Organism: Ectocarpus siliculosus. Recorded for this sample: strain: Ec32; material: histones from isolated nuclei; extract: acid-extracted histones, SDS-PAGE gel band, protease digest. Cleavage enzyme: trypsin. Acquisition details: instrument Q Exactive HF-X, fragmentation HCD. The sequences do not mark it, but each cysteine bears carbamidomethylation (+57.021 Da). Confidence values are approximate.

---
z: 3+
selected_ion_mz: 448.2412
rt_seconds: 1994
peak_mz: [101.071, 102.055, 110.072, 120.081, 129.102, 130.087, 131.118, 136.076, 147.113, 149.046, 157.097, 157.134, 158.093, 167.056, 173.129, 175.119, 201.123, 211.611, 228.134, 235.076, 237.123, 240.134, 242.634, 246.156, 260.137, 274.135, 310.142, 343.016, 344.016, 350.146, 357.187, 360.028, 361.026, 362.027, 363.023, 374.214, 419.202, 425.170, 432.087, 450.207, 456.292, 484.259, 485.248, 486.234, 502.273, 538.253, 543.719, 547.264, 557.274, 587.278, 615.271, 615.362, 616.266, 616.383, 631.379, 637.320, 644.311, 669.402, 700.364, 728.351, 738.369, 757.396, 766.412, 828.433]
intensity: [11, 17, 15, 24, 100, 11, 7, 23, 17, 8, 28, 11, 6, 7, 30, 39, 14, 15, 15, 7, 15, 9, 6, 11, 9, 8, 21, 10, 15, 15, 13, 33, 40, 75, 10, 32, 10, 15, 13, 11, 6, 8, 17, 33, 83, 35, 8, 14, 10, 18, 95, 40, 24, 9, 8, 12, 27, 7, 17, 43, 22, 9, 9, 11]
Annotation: 175.119 y1 +R; 246.156 y2 +A; 374.214 y3 +Q; 502.273 y4 +Q; 615.362 y5 +L; 357.187 b3 +REA; 486.234 b4 +E; 615.271 b5 +E; 728.351 b6 +I; 485.248 b8++ +LQ; 158.093 y1-NH3; 484.259 y4-H2O; 587.278 a5; 700.364 a6; 101.071 Imm-Q; 102.055 Imm-E
Rank 1: REAEEILQQAR
Probability: 99%
Modifications: none
Calculated mass: 1341.7001 Da
Error: +1.3 ppm
Explained intensity: 36%
Backbone bonds with an ion: 8 of 10
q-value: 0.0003
From protein: Uncharacterized protein (Esi_0125_0028, D7FJ04)
Species: Ectocarpus siliculosus
Stretches of unproven order: R1-A3